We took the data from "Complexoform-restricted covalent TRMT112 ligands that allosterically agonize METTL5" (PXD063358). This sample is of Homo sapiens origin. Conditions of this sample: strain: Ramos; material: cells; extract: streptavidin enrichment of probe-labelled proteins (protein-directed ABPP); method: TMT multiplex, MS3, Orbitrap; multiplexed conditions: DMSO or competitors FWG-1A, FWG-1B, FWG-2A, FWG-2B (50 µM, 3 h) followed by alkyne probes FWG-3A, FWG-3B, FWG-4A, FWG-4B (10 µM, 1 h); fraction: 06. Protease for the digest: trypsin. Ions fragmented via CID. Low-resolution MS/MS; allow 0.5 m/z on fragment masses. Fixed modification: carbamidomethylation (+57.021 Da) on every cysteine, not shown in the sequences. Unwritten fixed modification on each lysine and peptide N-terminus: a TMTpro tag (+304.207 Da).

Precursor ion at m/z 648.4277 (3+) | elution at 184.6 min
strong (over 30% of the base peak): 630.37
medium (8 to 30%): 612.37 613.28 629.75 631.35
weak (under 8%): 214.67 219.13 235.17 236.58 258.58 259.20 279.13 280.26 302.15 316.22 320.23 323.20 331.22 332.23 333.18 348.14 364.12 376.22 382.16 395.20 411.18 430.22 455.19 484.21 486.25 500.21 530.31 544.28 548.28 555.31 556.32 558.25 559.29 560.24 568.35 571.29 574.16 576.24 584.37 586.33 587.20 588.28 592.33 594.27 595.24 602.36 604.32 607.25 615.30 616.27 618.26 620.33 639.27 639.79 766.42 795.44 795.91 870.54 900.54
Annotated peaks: none
Match: unassigned
Precursor neutral mass: 1942.261 Da